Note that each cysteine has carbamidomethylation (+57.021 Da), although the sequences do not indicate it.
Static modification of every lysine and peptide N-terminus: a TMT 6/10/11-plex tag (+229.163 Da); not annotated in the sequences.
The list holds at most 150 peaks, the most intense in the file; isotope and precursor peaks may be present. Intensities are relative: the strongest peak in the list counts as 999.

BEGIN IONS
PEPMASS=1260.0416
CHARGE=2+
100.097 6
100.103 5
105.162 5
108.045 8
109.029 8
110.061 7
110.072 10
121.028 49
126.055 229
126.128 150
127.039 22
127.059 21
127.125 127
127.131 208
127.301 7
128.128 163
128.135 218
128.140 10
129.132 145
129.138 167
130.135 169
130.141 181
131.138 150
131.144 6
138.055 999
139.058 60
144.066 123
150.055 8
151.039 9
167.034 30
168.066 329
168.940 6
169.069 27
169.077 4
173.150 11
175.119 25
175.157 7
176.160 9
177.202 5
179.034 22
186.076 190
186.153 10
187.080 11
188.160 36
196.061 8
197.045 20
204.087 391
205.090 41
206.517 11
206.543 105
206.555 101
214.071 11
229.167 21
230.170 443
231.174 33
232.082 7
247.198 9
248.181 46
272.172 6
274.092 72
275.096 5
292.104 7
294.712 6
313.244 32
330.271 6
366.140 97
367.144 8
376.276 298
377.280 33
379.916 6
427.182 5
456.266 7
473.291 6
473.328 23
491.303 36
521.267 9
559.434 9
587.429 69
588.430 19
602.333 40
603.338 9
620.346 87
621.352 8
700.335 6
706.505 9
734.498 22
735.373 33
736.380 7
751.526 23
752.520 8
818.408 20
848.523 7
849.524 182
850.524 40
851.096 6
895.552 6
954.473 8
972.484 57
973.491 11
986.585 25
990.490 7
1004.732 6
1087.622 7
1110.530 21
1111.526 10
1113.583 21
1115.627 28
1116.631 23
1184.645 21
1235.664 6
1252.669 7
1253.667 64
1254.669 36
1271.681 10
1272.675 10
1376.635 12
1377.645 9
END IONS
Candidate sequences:
1) KFDHES[Phospho]S[Phospho]PGT[Phospho]DEDK	confident, 99%
PTMs: phosphorylation on S6, phosphorylation on S7 and phosphorylation on T10 | Formula: C90[13C]12H161N21[15N]3O43P3 | Theoretical neutral mass: 2518.0676 Da | Precursor error: +0.4 ppm | Share of listed intensity explained: 47% | Backbone bonds with an ion: 9 of 13 | Observed mass: 2518.069 Da
Ion assignments:
* 110.072 = H immonium
* 126.128 = reporter
* 127.125 = reporter
* 127.131 = reporter
* 128.128 = reporter
* 128.135 = reporter
* 128.140 = reporter
* 129.132 = reporter
* 129.138 = reporter
* 130.135 = reporter
* 130.141 = reporter
* 131.138 = reporter
* 131.144 = reporter
* 230.170 = tag ion
* 231.174 = tag ion iso1
* 376.276 = y1
* 377.280 = y1 iso1
* 473.291 = y2-H2O
* 491.303 = y2
* 559.434 = a1
* 587.429 = b1
* 588.430 = b1 iso1
* 602.333 = y3-H2O
* 603.338 = y3-H2O iso1
* 620.346 = y3
* 621.352 = y3 iso1
* 706.505 = a2
* 734.498 = b2
* 735.373 = y4
* 736.380 = y4 iso1
* 818.408 = y5-H3PO4
* 849.524 = b3
* 850.524 = b3 iso1
* 972.484 = y7-H3PO4
* 973.491 = y7-H3PO4 iso1
* 986.585 = b4
* 1087.622 = a5
* 1115.627 = b5
* 1116.631 = b5 iso1
* 1184.645 = b6-H3PO4

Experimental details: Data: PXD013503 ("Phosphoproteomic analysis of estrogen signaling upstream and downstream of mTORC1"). The material is from Homo sapiens. The sample: strain: MCF-7; material: cells; mixed conditions: estrogen; estrogen plus rapamycin. Acquired on Q Exactive.